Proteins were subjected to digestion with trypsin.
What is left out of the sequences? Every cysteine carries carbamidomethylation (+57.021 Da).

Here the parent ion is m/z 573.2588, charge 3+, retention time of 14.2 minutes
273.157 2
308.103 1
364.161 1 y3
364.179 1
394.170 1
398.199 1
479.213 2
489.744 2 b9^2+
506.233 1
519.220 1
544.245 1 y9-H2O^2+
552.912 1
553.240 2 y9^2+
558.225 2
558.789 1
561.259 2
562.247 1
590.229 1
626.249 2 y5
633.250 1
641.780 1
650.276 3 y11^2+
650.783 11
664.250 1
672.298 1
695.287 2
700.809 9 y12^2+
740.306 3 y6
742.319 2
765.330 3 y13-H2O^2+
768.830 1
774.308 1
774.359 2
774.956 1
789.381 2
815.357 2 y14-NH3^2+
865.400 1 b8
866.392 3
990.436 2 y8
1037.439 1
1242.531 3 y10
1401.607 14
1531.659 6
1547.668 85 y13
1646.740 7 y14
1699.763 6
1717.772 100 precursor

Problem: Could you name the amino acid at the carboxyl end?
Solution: Lysine [K].

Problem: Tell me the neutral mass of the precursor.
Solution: 1716.755 Da, calculated as (m/z − 1.00728) × 3.

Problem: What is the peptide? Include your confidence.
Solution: AVFTGHDHINDFCGK (confidence 99%)

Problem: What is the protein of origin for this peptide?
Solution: Probable inactive purple acid phosphatase 29 isoform X1 (LOC104245036, A0A1U7YJ97, Nicotiana sylvestris), residues 292 to 306 (shared; other genes: 1).

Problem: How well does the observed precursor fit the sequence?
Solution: The theoretical m/z is 573.2632, which gives an error of -7.7 ppm.

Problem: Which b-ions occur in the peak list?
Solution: b8 and b9.

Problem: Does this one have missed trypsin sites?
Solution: There are none.